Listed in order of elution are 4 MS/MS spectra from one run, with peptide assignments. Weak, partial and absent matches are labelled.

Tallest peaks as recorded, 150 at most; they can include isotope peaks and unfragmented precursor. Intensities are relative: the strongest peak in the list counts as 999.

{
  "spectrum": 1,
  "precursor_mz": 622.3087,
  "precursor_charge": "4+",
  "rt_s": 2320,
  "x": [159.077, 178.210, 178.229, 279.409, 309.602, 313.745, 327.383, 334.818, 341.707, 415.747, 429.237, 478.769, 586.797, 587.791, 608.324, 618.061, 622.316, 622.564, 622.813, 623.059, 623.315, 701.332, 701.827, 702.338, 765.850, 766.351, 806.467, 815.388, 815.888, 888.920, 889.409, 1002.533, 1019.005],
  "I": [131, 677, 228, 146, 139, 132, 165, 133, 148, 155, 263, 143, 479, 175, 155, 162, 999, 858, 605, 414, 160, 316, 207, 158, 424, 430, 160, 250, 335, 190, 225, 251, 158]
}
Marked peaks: 429.237 = b6 2+; 478.769 = b7 2+; 586.797 = y10 2+; 618.061 = precursor-NH3 4+; 622.316 = precursor 4+; 622.564 = precursor 4+ M+1; 622.813 = precursor 4+ M+2; 623.059 = precursor 4+ M+3; 701.332 = y13 2+; 765.850 = y14 2+; 766.351 = y14 2+ M+1; 815.388 = y15 2+; 815.888 = y15 2+ M+1; 888.920 = y16 2+
Top hit: K(gg)KTTHFVEGGDAGNREDQINR
Certainty: 60%
Alternatives: KK(gg)TTHFVEGGDAGNREDQINR, 30%
From protein: Large ribosomal subunit protein uL30 (RPL7, P18124)
Location: 222-242
Taxon: Homo sapiens
Observed mass: 2485.206 Da

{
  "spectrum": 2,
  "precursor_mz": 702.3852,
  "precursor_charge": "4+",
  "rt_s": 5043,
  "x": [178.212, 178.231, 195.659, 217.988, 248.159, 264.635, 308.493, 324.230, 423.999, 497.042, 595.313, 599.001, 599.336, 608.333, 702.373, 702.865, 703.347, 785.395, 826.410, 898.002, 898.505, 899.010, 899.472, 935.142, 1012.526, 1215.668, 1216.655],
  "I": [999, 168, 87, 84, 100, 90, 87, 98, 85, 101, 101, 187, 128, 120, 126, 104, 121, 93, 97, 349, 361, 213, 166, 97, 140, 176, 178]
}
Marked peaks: 248.159 = y2; 599.001 = y15 3+; 599.336 = y15 3+ M+1; 608.333 = y10 2+; 785.395 = b7; 898.002 = y15 2+; 898.505 = y15 2+ M+1; 899.010 = y15 2+ M+2; 1012.526 = b9; 1215.668 = y10
Top hit: GLDKLEENLPILQQPTEK(gg)VLADTK
Certainty: 60%
Observed mass: 2805.512 Da

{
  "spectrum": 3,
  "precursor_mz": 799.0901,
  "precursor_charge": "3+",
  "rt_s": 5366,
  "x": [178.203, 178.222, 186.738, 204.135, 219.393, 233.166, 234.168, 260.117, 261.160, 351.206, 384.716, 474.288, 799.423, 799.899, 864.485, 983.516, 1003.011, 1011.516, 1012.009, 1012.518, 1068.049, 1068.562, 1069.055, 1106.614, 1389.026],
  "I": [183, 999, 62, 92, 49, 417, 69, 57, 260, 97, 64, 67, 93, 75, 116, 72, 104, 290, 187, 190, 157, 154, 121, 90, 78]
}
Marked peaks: 204.135 = y2; 233.166 = a2; 234.168 = a2 M+1; 261.160 = b2; 351.206 = y3; 864.485 = y8; 1003.011 = y18-NH3 2+; 1011.516 = y18 2+; 1012.009 = y18 2+ M+1; 1012.518 = y18 2+ M+2; 1068.049 = y19 2+; 1106.614 = y9
Top hit: LFIGGLNTETNEK(gg)ALETVFGK
Certainty: 90%
Theoretical neutral mass: 2394.2431 Da
Explained intensity: 50%
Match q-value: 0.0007
From protein: RNA binding motif protein, X-linked-like-1 (RBMXL1, Q96E39)
Location: 10-30
Taxon: Homo sapiens
Observed mass: 2394.248 Da

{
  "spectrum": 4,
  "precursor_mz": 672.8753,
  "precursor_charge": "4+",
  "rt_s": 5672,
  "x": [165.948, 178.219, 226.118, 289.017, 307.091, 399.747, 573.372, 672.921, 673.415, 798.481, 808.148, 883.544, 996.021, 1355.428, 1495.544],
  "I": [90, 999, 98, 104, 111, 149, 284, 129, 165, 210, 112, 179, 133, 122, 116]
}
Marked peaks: 399.747 = y7 2+; 573.372 = y5; 798.481 = y7; 883.544 = b7
Top hit: FPLK(gg)GLLPYDKDLFEPQTALLR
Certainty: 55%
Alternatives: FPLKGLLPYDK(gg)DLFEPQTALLR, 5%
Observed mass: 2687.472 Da

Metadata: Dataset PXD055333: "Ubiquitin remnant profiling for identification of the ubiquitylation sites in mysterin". Biological source: Homo sapiens. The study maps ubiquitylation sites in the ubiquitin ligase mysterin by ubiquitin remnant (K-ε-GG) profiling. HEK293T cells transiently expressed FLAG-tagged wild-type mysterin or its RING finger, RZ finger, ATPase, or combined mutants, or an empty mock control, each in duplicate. Recorded for this sample: strain: HEK293T; material: cells; extract: K-ε-GG ubiquitin remnant peptide enrichment. Digestion protease: trypsin. Mass spectrometer: Orbitrap Fusion Lumos. Fragmentation method: HCD.